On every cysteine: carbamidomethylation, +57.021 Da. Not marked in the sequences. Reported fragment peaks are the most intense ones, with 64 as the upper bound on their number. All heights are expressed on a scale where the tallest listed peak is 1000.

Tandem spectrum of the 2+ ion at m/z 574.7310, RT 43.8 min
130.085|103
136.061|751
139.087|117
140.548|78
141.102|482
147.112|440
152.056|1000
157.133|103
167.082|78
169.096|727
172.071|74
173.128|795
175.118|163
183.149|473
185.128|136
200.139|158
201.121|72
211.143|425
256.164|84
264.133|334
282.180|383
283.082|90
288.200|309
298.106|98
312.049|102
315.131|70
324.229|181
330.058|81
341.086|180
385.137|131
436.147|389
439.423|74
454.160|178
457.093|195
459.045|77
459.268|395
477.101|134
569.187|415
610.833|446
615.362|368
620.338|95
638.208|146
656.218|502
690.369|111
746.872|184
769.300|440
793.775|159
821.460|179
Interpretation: no confident match
Measured neutral mass: 1147.447 Da

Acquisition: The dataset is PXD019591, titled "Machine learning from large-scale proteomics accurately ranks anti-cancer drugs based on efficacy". The sample comes from Homo sapiens. Experimental condition: material: cancer cell line. The proteins had been digested by trypsin. Measurements were performed with Q Exactive Plus as the instrument.